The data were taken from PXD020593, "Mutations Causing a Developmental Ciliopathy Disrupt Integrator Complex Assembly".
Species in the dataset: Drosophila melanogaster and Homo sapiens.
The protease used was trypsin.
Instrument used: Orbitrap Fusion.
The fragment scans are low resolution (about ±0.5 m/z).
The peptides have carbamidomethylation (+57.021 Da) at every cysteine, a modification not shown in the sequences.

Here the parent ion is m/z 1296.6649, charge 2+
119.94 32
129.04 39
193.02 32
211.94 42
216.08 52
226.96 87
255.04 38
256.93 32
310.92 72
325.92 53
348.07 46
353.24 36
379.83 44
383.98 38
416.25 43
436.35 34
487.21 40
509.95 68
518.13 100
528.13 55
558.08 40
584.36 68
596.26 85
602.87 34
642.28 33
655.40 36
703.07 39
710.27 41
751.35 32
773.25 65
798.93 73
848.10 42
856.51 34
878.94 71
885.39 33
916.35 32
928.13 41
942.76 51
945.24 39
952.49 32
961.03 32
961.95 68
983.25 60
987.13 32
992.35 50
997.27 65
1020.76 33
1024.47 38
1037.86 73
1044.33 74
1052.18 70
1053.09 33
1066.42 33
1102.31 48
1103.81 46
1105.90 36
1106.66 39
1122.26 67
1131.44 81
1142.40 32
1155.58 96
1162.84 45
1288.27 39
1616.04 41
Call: HFIETVSNGHSCPQLLTSPNLIK (very likely)
Modified residues: only the fixed ones
Elemental formula: C114H182N32O35S
Calculated mass: 2591.3166 Da
Intensity explained: 9%
Cleavages seen: 4 of 22
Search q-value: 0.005
From protein: Integrator complex subunit 5 (omd, Q9VFS6)
Protein positions: 12-34
Precursor neutral mass: 2591.315 Da
Residues the ladder does not order: H1-T5, V6-L15, L16-S18, N20-K23
Fragment matches:
  119.94 imm. F
  129.04 y1-H2O
  487.21 y4
  584.36 y5
  885.39 y8
  983.25 y18++